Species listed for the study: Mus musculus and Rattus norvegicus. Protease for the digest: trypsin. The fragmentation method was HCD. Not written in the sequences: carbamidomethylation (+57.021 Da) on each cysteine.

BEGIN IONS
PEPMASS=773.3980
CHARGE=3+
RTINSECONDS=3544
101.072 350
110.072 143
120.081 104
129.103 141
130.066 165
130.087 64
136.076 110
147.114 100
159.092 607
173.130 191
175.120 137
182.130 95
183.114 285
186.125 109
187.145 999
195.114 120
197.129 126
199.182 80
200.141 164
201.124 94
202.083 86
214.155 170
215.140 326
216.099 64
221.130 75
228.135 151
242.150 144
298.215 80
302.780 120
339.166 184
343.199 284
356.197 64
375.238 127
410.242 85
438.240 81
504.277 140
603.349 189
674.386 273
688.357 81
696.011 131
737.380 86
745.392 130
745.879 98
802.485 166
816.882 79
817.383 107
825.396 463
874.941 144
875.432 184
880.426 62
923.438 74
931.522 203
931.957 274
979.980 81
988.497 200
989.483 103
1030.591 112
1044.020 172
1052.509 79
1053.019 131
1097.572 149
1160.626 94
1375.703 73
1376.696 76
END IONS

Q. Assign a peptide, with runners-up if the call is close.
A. TIQLNVCNSEEVEKAVETVR - very high, 99%

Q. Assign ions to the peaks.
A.
101.072  imm Q
173.130  TV-CO internal
175.120  y1
183.114  TV-H2O internal
187.145  a2
197.129  b2-H2O
200.141  KA internal
201.124  TV internal
202.083  NS internal
214.155  IQ-CO internal
215.140  b2
228.135  LN internal
242.150  IQ internal
343.199  b3
356.197  QLN internal
375.238  y3
504.277  y4
603.349  y5
674.386  y6
688.357  y12²⁺
745.392  y13²⁺
802.485  y7
816.882  y14-NH3²⁺
817.383  y14-NH3²⁺ iso1
825.396  y14²⁺
874.941  y15²⁺
923.438  y16-NH3²⁺
931.522  y8
931.957  y16²⁺
979.980  y17-NH3²⁺
988.497  y17²⁺
1030.591  y9
1044.020  y18-NH3²⁺
1052.509  y18²⁺
1053.019  y18²⁺ iso1
1375.703  y12
1376.696  y12 iso1